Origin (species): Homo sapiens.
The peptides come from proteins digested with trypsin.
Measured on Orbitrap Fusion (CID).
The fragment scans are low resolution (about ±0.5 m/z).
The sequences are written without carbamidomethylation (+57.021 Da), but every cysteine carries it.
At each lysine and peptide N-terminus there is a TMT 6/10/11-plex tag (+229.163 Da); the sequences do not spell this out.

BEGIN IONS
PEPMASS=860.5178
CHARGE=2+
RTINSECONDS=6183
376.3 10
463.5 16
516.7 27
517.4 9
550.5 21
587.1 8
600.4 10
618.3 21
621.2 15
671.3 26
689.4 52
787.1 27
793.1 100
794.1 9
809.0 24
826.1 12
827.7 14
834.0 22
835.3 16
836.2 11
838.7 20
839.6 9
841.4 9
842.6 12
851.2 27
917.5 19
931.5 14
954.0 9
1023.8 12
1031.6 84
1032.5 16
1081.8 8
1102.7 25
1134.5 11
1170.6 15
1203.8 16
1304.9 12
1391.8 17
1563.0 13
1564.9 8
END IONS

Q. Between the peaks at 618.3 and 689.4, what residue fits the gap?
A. The match is alanine (A): gap 71.1, residue mass 71.0.

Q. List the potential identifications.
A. VSTTAPVTLASSK
ID confidence: 99%

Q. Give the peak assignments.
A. 376.3 -> y_1 | 463.5 -> y_2 | 517.4 -> b_3 | 550.5 -> y_3 | 600.4 -> b_4-H2O | 618.3 -> b_4 | 621.2 -> y_4 | 671.3 -> b_5-H2O | 689.4 -> b_5 | 917.5 -> y_7-NH3 | 1031.6 -> y_8 | 1032.5 -> y_8 M+1 | 1081.8 -> b_9-H2O | 1102.7 -> y_9 | 1170.6 -> b_10 | 1203.8 -> y_10 | 1304.9 -> y_11 | 1391.8 -> y_12

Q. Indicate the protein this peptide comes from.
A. Probable JmjC domain-containing histone demethylation protein 2C (JMJD1C, Q15652), residues 1450 to 1462.

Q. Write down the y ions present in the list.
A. y1, y2, y3, y4, y8, y9, y10, y11 and y12.

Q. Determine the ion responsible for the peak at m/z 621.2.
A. mz=621.2; ion=y_4; description=the last 4 residues (ASSK), charge 1+

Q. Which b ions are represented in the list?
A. b3, b4, b5 and b10.